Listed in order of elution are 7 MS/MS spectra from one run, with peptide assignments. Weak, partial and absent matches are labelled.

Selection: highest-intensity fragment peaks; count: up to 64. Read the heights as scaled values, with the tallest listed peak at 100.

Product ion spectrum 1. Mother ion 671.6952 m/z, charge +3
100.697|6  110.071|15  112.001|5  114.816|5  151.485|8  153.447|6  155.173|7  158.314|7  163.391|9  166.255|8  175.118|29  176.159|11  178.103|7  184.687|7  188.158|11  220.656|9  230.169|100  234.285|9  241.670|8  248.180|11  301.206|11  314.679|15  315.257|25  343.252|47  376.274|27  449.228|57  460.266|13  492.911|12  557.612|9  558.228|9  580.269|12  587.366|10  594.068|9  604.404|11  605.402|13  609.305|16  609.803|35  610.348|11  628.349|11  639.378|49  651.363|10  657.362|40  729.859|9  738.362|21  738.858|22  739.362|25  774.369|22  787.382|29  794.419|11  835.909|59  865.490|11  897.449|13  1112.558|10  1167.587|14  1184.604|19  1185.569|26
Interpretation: [TMT6plex]-LPPPPAAAGDGPDRPAER (very likely)
Modified residues: a TMT 6/10/11-plex tag on the N-terminus
Share of listed intensity explained: 45%
Cleavages seen: 6 of 17
Residues the ladder does not order: P4-D10, G11-D13, R14-E17
Peak annotations:
100.697|6(unassigned)  110.071|15(unassigned)  112.001|5(unassigned)  114.816|5(unassigned)  151.485|8(unassigned)  153.447|6(unassigned)  155.173|7(unassigned)  158.314|7(unassigned)  163.391|9(unassigned)  166.255|8(unassigned)  175.118|29(y1)  176.159|11(unassigned)  178.103|7(unassigned)  184.687|7(unassigned)  188.158|11(unassigned)  220.656|9(unassigned)  230.169|100(cleaved tag)  234.285|9(unassigned)  241.670|8(unassigned)  248.180|11(unassigned)  301.206|11(unassigned)  314.679|15(y5++)  315.257|25(a1)  343.252|47(b1)  376.274|27(unassigned)  449.228|57(y8++)  460.266|13(unassigned)  492.911|12(y15+++)  557.612|9(y17+++)  558.228|9(unassigned)  580.269|12(unassigned)  587.366|10(unassigned)  594.068|9(unassigned)  604.404|11(unassigned)  605.402|13(unassigned)  609.305|16(unassigned)  609.803|35(unassigned)  610.348|11(unassigned)  628.349|11(y5)  639.378|49(unassigned)  651.363|10(unassigned)  657.362|40(unassigned)  729.859|9(y15-H2O++)  738.362|21(unassigned)  738.858|22(y15++)  739.362|25(y15++ iso1)  774.369|22(unassigned)  787.382|29(y16++)  794.419|11(unassigned)  835.909|59(y17++)  865.490|11(unassigned)  897.449|13(y8)  1112.558|10(unassigned)  1167.587|14(unassigned)  1184.604|19(unassigned)  1185.569|26(unassigned)

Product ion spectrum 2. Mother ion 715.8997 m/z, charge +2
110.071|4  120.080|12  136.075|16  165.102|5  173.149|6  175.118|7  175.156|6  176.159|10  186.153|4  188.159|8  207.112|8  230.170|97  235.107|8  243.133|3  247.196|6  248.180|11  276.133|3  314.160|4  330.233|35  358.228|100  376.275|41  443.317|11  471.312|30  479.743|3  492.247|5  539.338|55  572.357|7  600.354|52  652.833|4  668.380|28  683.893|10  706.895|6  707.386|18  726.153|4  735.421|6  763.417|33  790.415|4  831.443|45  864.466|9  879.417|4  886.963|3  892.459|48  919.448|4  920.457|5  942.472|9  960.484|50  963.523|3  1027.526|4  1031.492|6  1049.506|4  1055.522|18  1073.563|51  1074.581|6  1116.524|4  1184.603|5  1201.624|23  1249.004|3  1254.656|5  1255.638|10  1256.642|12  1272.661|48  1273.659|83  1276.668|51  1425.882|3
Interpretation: [TMT6plex]-QIEYEYK[TMT6plex] (near certain)
Modified residues: a TMT 6/10/11-plex tag on the N-terminus and a TMT 6/10/11-plex tag on K7
Share of listed intensity explained: 65%
Cleavages seen: 6 of 6
Residues the ladder does not order: none
Peak annotations:
110.071|4(unassigned)  120.080|12(unassigned)  136.075|16(imm. Y)  165.102|5(unassigned)  173.149|6(unassigned)  175.118|7(unassigned)  175.156|6(unassigned)  176.159|10(unassigned)  186.153|4(unassigned)  188.159|8(unassigned)  207.112|8(unassigned)  230.170|97(cleaved tag)  235.107|8(unassigned)  243.133|3(IE internal)  247.196|6(unassigned)  248.180|11(unassigned)  276.133|3(unassigned)  314.160|4(unassigned)  330.233|35(a1)  358.228|100(b1)  376.275|41(y1)  443.317|11(a2)  471.312|30(b2)  479.743|3(unassigned)  492.247|5(unassigned)  539.338|55(y2)  572.357|7(a3)  600.354|52(b3)  652.833|4(unassigned)  668.380|28(y3)  683.893|10(unassigned)  706.895|6(prec-H2O++)  707.386|18(prec-NH3++)  726.153|4(unassigned)  735.421|6(a4)  763.417|33(b4)  790.415|4(unassigned)  831.443|45(y4)  864.466|9(a5)  879.417|4(unassigned)  886.963|3(unassigned)  892.459|48(b5)  919.448|4(unassigned)  920.457|5(unassigned)  942.472|9(y5-H2O)  960.484|50(y5)  963.523|3(unassigned)  1027.526|4(a6)  1031.492|6(unassigned)  1049.506|4(unassigned)  1055.522|18(b6)  1073.563|51(y6)  1074.581|6(unassigned)  1116.524|4(unassigned)  1184.603|5(unassigned)  1201.624|23(unassigned)  1249.004|3(unassigned)  1254.656|5(unassigned)  1255.638|10(unassigned)  1256.642|12(unassigned)  1272.661|48(unassigned)  1273.659|83(unassigned)  1276.668|51(unassigned)  1425.882|3(unassigned)

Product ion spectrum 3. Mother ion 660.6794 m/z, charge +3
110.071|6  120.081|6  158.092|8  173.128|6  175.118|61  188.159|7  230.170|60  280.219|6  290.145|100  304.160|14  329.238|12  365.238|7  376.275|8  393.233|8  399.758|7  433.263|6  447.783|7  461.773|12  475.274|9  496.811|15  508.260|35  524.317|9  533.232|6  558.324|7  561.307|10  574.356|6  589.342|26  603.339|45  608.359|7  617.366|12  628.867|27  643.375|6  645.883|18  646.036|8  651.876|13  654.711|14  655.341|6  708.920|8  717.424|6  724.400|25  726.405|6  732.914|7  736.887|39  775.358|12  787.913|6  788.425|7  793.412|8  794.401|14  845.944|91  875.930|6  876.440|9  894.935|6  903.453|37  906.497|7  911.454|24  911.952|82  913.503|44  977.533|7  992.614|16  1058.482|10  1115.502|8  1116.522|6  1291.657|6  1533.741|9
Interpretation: [TMT6plex]-YDK[TMT6plex]GPWLEQDDR (near certain)
Modified residues: a TMT 6/10/11-plex tag on the N-terminus and a TMT 6/10/11-plex tag on K3
Share of listed intensity explained: 52%
Cleavages seen: 9 of 11
Residues the ladder does not order: P5-W6, L7-E8
Peak annotations:
110.071|6(unassigned)  120.081|6(unassigned)  158.092|8(y1-NH3)  173.128|6(unassigned)  175.118|61(y1)  188.159|7(unassigned)  230.170|60(cleaved tag)  280.219|6(unassigned)  290.145|100(y2)  304.160|14(unassigned)  329.238|12(unassigned)  365.238|7(a1)  376.275|8(unassigned)  393.233|8(b1)  399.758|7(unassigned)  433.263|6(b3++)  447.783|7(unassigned)  461.773|12(b4++)  475.274|9(unassigned)  496.811|15(unassigned)  508.260|35(b2)  524.317|9(unassigned)  533.232|6(y4)  558.324|7(unassigned)  561.307|10(unassigned)  574.356|6(unassigned)  589.342|26(unassigned)  603.339|45(b6++)  608.359|7(unassigned)  617.366|12(unassigned)  628.867|27(unassigned)  643.375|6(unassigned)  645.883|18(unassigned)  646.036|8(unassigned)  651.876|13(unassigned)  654.711|14(unassigned)  655.341|6(unassigned)  708.920|8(unassigned)  717.424|6(unassigned)  724.400|25(b8++)  726.405|6(unassigned)  732.914|7(unassigned)  736.887|39(y10++)  775.358|12(y6)  787.913|6(unassigned)  788.425|7(b9++)  793.412|8(unassigned)  794.401|14(y11++)  845.944|91(b10++)  875.930|6(unassigned)  876.440|9(unassigned)  894.935|6(unassigned)  903.453|37(b11++)  906.497|7(unassigned)  911.454|24(unassigned)  911.952|82(unassigned)  913.503|44(unassigned)  977.533|7(unassigned)  992.614|16(unassigned)  1058.482|10(y8)  1115.502|8(y9)  1116.522|6(unassigned)  1291.657|6(unassigned)  1533.741|9(unassigned)

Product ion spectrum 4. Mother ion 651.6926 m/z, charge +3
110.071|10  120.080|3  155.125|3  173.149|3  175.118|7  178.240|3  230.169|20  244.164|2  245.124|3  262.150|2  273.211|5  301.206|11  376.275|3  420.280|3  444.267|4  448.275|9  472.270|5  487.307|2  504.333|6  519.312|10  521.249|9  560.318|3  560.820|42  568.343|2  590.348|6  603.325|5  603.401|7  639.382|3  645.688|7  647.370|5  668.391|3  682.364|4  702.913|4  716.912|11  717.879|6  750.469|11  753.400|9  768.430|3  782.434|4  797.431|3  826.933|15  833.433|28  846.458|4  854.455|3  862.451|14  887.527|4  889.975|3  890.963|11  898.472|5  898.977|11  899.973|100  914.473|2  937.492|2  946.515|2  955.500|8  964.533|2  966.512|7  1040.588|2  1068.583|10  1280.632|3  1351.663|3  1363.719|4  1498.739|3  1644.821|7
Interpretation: [TMT6plex]-AFAAGADIK[TMT6plex]EMQSR (near certain)
Modified residues: a TMT 6/10/11-plex tag on the N-terminus and a TMT 6/10/11-plex tag on K9
Share of listed intensity explained: 46%
Cleavages seen: 11 of 13
Residues the ladder does not order: A6-D7, K9-E10
Peak annotations:
110.071|10(unassigned)  120.080|3(imm. F)  155.125|3(unassigned)  173.149|3(unassigned)  175.118|7(y1)  178.240|3(unassigned)  230.169|20(cleaved tag)  244.164|2(unassigned)  245.124|3(y2-NH3)  262.150|2(y2)  273.211|5(a1)  301.206|11(b1)  376.275|3(unassigned)  420.280|3(a2)  444.267|4(unassigned)  448.275|9(b2)  472.270|5(unassigned)  487.307|2(K[TMT6plex]E internal)  504.333|6(unassigned)  519.312|10(b3)  521.249|9(y4)  560.318|3(unassigned)  560.820|42(y7++)  568.343|2(unassigned)  590.348|6(b4)  603.325|5(unassigned)  603.401|7(unassigned)  639.382|3(unassigned)  645.688|7(prec-H2O+++)  647.370|5(b5)  668.391|3(unassigned)  682.364|4(y10++)  702.913|4(unassigned)  716.912|11(b10++)  717.879|6(y11++)  750.469|11(unassigned)  753.400|9(y12++)  768.430|3(unassigned)  782.434|4(b11++)  797.431|3(unassigned)  826.933|15(y13++)  833.433|28(b7)  846.458|4(b12++)  854.455|3(unassigned)  862.451|14(unassigned)  887.527|4(unassigned)  889.975|3(b13++)  890.963|11(unassigned)  898.472|5(unassigned)  898.977|11(unassigned)  899.973|100(unassigned)  914.473|2(unassigned)  937.492|2(unassigned)  946.515|2(b8)  955.500|8(unassigned)  964.533|2(unassigned)  966.512|7(unassigned)  1040.588|2(unassigned)  1068.583|10(unassigned)  1280.632|3(unassigned)  1351.663|3(unassigned)  1363.719|4(y10)  1498.739|3(unassigned)  1644.821|7(unassigned)

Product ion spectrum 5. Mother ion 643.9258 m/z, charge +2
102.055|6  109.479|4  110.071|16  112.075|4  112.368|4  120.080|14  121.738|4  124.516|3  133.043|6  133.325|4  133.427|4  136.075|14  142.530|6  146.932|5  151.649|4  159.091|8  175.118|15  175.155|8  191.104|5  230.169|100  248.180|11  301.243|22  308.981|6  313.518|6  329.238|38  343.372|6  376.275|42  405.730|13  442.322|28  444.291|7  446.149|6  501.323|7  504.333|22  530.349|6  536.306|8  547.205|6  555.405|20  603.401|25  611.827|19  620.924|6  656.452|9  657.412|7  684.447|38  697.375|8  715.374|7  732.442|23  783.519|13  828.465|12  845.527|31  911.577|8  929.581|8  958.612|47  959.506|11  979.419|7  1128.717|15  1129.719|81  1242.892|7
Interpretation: [TMT6plex]-VILEVQK[TMT6plex] (toss-up); [TMT6plex]-VIELVQK[TMT6plex] (long shot)
The order of two neighbouring residues is in doubt.
Peak annotations for the first candidate:
102.055|6(imm. E)  109.479|4(unassigned)  110.071|16(unassigned)  112.075|4(unassigned)  112.368|4(unassigned)  120.080|14(unassigned)  121.738|4(unassigned)  124.516|3(unassigned)  133.043|6(unassigned)  133.325|4(unassigned)  133.427|4(unassigned)  136.075|14(unassigned)  142.530|6(unassigned)  146.932|5(unassigned)  151.649|4(unassigned)  159.091|8(unassigned)  175.118|15(unassigned)  175.155|8(unassigned)  191.104|5(unassigned)  230.169|100(cleaved tag)  248.180|11(unassigned)  301.243|22(a1)  308.981|6(unassigned)  313.518|6(unassigned)  329.238|38(b1)  343.372|6(unassigned)  376.275|42(y1)  405.730|13(unassigned)  442.322|28(b2)  444.291|7(unassigned)  446.149|6(unassigned)  501.323|7(unassigned)  504.333|22(y2)  530.349|6(unassigned)  536.306|8(unassigned)  547.205|6(unassigned)  555.405|20(b3)  603.401|25(y3)  611.827|19(unassigned)  620.924|6(unassigned)  656.452|9(a4)  657.412|7(unassigned)  684.447|38(b4)  697.375|8(unassigned)  715.374|7(unassigned)  732.442|23(y4)  783.519|13(b5)  828.465|12(unassigned)  845.527|31(y5)  911.577|8(b6)  929.581|8(unassigned)  958.612|47(y6)  959.506|11(unassigned)  979.419|7(unassigned)  1128.717|15(unassigned)  1129.719|81(unassigned)  1242.892|7(unassigned)

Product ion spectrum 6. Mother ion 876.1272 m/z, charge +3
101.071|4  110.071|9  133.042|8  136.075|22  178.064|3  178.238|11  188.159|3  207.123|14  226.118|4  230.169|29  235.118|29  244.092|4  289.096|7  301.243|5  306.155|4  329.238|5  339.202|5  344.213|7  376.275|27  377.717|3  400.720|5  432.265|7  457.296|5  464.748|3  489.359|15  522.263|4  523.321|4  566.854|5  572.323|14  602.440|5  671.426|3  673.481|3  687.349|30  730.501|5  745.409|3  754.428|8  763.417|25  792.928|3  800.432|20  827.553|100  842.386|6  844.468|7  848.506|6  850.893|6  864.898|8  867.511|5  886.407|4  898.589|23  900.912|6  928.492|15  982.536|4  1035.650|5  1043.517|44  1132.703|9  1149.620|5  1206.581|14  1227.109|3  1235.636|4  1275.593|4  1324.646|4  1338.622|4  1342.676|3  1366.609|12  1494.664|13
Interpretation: [TMT6plex]-NLDDLQDYC[Carbamidomethyl]QPHAPGALLK[TMT6plex] (near certain)
Modified residues: a TMT 6/10/11-plex tag on the N-terminus, carbamidomethylation on C9 and a TMT 6/10/11-plex tag on K19
Share of listed intensity explained: 76%
Cleavages seen: 18 of 18
Residues the ladder does not order: none
Peak annotations:
101.071|4(imm. Q)  110.071|9(imm. H)  133.042|8(imm. C(cam))  136.075|22(imm. Y)  178.064|3(unassigned)  178.238|11(unassigned)  188.159|3(unassigned)  207.123|14(PH-CO internal)  226.118|4(QP internal)  230.169|29(cleaved tag)  235.118|29(PH internal)  244.092|4(QD internal)  289.096|7(C[Carbamidomethyl]Q internal)  301.243|5(unassigned)  306.155|4(PHA internal)  329.238|5(unassigned)  339.202|5(PGAL internal)  344.213|7(b1)  376.275|27(y1)  377.717|3(unassigned)  400.720|5(unassigned)  432.265|7(unassigned)  457.296|5(b2)  464.748|3(unassigned)  489.359|15(y2)  522.263|4(unassigned)  523.321|4(unassigned)  566.854|5(y9++)  572.323|14(b3)  602.440|5(y3)  671.426|3(unassigned)  673.481|3(y4)  687.349|30(b4)  730.501|5(y5)  745.409|3(unassigned)  754.428|8(unassigned)  763.417|25(unassigned)  792.928|3(unassigned)  800.432|20(b5)  827.553|100(y6)  842.386|6(unassigned)  844.468|7(unassigned)  848.506|6(unassigned)  850.893|6(unassigned)  864.898|8(b12++)  867.511|5(unassigned)  886.407|4(unassigned)  898.589|23(y7)  900.912|6(unassigned)  928.492|15(b6)  982.536|4(unassigned)  1035.650|5(y8)  1043.517|44(b7)  1132.703|9(y9)  1149.620|5(unassigned)  1206.581|14(b8)  1227.109|3(unassigned)  1235.636|4(unassigned)  1275.593|4(unassigned)  1324.646|4(unassigned)  1338.622|4(a9)  1342.676|3(unassigned)  1366.609|12(b9)  1494.664|13(b10)

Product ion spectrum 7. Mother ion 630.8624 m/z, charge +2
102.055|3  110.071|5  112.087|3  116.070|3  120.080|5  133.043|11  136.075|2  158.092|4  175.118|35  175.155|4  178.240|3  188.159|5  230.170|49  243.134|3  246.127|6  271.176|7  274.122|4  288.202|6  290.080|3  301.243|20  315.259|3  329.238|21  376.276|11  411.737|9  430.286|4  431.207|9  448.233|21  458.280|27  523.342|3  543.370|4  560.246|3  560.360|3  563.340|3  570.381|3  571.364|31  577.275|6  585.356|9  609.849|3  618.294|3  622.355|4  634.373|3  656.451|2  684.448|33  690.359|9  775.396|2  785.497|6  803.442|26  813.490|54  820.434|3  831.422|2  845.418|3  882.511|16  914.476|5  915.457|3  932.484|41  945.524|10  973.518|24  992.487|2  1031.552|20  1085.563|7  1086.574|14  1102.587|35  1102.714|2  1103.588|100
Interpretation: [TMT6plex]-VELLEC[Carbamidomethyl]IR (near certain)
Modified residues: a TMT 6/10/11-plex tag on the N-terminus and carbamidomethylation on C6
Share of listed intensity explained: 63%
Cleavages seen: 7 of 7
Residues the ladder does not order: none
Peak annotations:
102.055|3(imm. E)  110.071|5(unassigned)  112.087|3(imm. R-NH3)  116.070|3(unassigned)  120.080|5(unassigned)  133.043|11(imm. C(cam))  136.075|2(unassigned)  158.092|4(y1-NH3)  175.118|35(y1)  175.155|4(unassigned)  178.240|3(unassigned)  188.159|5(unassigned)  230.170|49(cleaved tag)  243.134|3(EL internal)  246.127|6(C[Carbamidomethyl]I-CO internal)  271.176|7(y2-NH3)  274.122|4(C[Carbamidomethyl]I internal)  288.202|6(y2)  290.080|3(EC[Carbamidomethyl] internal)  301.243|20(a1)  315.259|3(unassigned)  329.238|21(b1)  376.276|11(unassigned)  411.737|9(unassigned)  430.286|4(a2)  431.207|9(y3-NH3)  448.233|21(y3)  458.280|27(b2)  523.342|3(unassigned)  543.370|4(a3)  560.246|3(y4-NH3)  560.360|3(unassigned)  563.340|3(unassigned)  570.381|3(unassigned)  571.364|31(b3)  577.275|6(y4)  585.356|9(unassigned)  609.849|3(unassigned)  618.294|3(unassigned)  622.355|4(unassigned)  634.373|3(unassigned)  656.451|2(a4)  684.448|33(b4)  690.359|9(y5)  775.396|2(unassigned)  785.497|6(a5)  803.442|26(y6)  813.490|54(b5)  820.434|3(unassigned)  831.422|2(unassigned)  845.418|3(unassigned)  882.511|16(unassigned)  914.476|5(y7-H2O)  915.457|3(y7-NH3)  932.484|41(y7)  945.524|10(a6)  973.518|24(b6)  992.487|2(unassigned)  1031.552|20(unassigned)  1085.563|7(unassigned)  1086.574|14(unassigned)  1102.587|35(unassigned)  1102.714|2(unassigned)  1103.588|100(unassigned)

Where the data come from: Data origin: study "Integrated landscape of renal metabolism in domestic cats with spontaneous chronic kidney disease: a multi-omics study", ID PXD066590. This sample is of Felis catus origin. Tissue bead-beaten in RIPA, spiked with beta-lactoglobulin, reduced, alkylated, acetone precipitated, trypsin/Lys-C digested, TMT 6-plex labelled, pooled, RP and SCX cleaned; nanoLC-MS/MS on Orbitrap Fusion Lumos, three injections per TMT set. Conditions of this sample: material: kidney cortex. The protein sample was treated with trypsin for digestion. What were the spectra measured on? Orbitrap Fusion Lumos.